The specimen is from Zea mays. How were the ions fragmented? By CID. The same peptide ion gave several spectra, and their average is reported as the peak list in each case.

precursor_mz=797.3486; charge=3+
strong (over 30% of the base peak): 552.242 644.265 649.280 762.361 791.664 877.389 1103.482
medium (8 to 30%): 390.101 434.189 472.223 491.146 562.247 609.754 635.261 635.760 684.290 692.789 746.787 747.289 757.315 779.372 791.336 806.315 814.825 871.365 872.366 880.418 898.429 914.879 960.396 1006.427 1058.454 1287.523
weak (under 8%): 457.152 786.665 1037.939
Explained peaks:
y4: 434.189
y5 +Q: 562.247
y6 +S: 649.280
y7 +I: 762.361
y8 +D: 877.389
y9 +E: 1006.427
y10 +P: 1103.482
y10++: 552.242
y11++ +D: 609.754
y13++ +C[Carbamidomethyl]N: 746.787
y18++: 1037.939
b3 +EWR: 472.223
b5 +PD: 684.290
b7 +IT: 898.429
b8 +C[Carbamidomethyl]: 1058.454
b10 +ND: 1287.523
b10++: 644.265
b11++ +P: 692.789
b12++ +E: 757.315
b13++ +D: 814.825
b14++ +I: 871.365
b15++ +S: 914.879
b6-H2O: 779.372
b7-H2O: 880.418
b10-H2O++: 635.261
b10-NH3++: 635.760
b13-NH3++: 806.315
precursor-H2O+++: 791.336
precursor-NH3+++: 791.664
int. C[Carbamidomethyl]ND: 390.101
int. DPED: 457.152
int. TC[Carbamidomethyl]ND: 491.146
y13++ isotope: 747.289
Peptide call: EWRPDITC[Carbamidomethyl]NDPEDISQDGSR
Probability: 99%
Chemical formula: C97H148N30O39S; Monoisotopic mass: 2389.0241 Da; Intensity explained: 96%; Bonds covered: 13 of 19; Order not shown by the fragments: E1-W2, P4-D5, I6-T7, D17-R20